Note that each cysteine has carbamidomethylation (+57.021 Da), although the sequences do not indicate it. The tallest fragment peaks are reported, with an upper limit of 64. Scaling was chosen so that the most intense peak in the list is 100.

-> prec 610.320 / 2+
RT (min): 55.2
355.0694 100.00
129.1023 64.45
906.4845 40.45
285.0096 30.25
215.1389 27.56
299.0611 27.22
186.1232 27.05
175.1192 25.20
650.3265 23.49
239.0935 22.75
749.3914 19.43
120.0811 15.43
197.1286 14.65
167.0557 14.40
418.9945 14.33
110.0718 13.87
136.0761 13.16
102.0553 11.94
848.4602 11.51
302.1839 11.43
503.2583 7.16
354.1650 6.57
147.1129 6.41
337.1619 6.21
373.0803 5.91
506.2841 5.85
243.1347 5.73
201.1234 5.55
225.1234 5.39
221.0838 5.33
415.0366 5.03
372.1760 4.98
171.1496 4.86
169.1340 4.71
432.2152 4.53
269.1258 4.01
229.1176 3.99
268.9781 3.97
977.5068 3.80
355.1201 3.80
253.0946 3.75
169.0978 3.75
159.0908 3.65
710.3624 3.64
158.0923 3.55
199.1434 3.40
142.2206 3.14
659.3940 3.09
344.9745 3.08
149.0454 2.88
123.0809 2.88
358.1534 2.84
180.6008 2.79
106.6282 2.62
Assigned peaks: {"a1": 102.0553, "imm(F)": 120.0811, "y1-NH3": 158.0923, "y1": 175.1192, "a2": 215.1389, "b2-H2O": 225.1234, "b2": 243.1347, "b3-H2O": 354.1650, "b3": 372.1760, "y3": 432.2152, "y4": 503.2583, "y5": 650.3265, "y6": 749.3914, "y7": 848.4602, "y8": 977.5068}
Putative peptide: ELEVVFAQER
Est. probability: 99%
Modified residues: none
Theoretical neutral mass: 1218.6245 Da
Bond coverage: 7 of 9
Organism: Phaeodactylum tricornutum
Measured neutral mass: 1218.625 Da
Order taken from the database: E1-L2, Q8-E9

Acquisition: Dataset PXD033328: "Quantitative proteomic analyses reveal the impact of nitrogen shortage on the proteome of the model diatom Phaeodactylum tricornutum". Biological source: Phaeodactylum tricornutum. Digest: trypsin. The spectra come from Q Exactive HF, and fragmentation was by HCD.